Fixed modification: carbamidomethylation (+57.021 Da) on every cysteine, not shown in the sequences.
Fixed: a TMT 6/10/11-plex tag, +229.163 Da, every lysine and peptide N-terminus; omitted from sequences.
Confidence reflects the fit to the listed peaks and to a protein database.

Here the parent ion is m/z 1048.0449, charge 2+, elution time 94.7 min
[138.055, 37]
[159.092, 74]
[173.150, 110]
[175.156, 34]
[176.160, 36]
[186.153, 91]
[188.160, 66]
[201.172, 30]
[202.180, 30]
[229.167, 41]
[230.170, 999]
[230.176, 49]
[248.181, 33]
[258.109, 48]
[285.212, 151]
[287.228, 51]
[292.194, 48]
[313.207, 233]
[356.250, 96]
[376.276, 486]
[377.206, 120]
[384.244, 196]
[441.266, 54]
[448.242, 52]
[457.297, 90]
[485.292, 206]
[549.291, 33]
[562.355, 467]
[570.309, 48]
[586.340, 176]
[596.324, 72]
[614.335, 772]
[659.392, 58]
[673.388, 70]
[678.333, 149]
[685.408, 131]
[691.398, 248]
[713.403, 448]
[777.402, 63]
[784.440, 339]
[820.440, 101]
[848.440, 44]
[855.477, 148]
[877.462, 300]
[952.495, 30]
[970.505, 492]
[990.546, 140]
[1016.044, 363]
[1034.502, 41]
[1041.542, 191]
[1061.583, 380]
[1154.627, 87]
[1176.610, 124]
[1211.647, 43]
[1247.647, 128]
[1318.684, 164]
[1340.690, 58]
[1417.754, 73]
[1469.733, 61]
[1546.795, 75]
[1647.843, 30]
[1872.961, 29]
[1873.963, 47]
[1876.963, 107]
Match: M(ox)ATEVAADALGEEWK, near certain
Precursor error: +2.1 ppm; Bond coverage: 14 of 14; Taxon: Homo sapiens; Precursor neutral mass: 2094.075 Da
Explained peaks:
[138.055, 37] "?"
[159.092, 74] "immonium W"
[173.150, 110] "?"
[175.156, 34] "?"
[176.160, 36] "?"
[186.153, 91] "?"
[188.160, 66] "?"
[201.172, 30] "?"
[202.180, 30] "?"
[229.167, 41] "?"
[230.170, 999] "tag ion"
[230.176, 49] "?"
[248.181, 33] "?"
[258.109, 48] "internal AAD"
[285.212, 151] "?"
[287.228, 51] "?"
[292.194, 48] "?"
[313.207, 233] "?"
[356.250, 96] "?"
[376.276, 486] "y1"
[377.206, 120] "b1"
[384.244, 196] "b2-CH4SO"
[441.266, 54] "?"
[448.242, 52] "b2"
[457.297, 90] "?"
[485.292, 206] "b3-CH4SO"
[549.291, 33] "b3"
[562.355, 467] "y2"
[570.309, 48] "?"
[586.340, 176] "?"
[596.324, 72] "?"
[614.335, 772] "b4-CH4SO"
[659.392, 58] "?"
[673.388, 70] "y3-H2O"
[678.333, 149] "b4"
[685.408, 131] "?"
[691.398, 248] "y3"
[713.403, 448] "b5-CH4SO"
[777.402, 63] "b5"
[784.440, 339] "b6-CH4SO"
[820.440, 101] "y4"
[848.440, 44] "b6"
[855.477, 148] "b7-CH4SO"
[877.462, 300] "y5"
[952.495, 30] "?"
[970.505, 492] "b8-CH4SO"
[990.546, 140] "y6"
[1016.044, 363] "parent-CH4SO++"
[1034.502, 41] "b8"
[1041.542, 191] "b9-CH4SO"
[1061.583, 380] "y7"
[1154.627, 87] "b10-CH4SO"
[1176.610, 124] "y8"
[1211.647, 43] "b11-CH4SO"
[1247.647, 128] "y9"
[1318.684, 164] "y10"
[1340.690, 58] "b12-CH4SO"
[1417.754, 73] "y11"
[1469.733, 61] "b13-CH4SO"
[1546.795, 75] "y12"
[1647.843, 30] "y13"
[1872.961, 29] "?"
[1873.963, 47] "?"
[1876.963, 107] "?"

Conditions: Origin (species): Homo sapiens. Experimental condition: run type: fraction series; material: cells; fraction: 3. The proteins were cleaved with trypsin. Fragmentation was carried out by HCD, with Q Exactive HF as the instrument.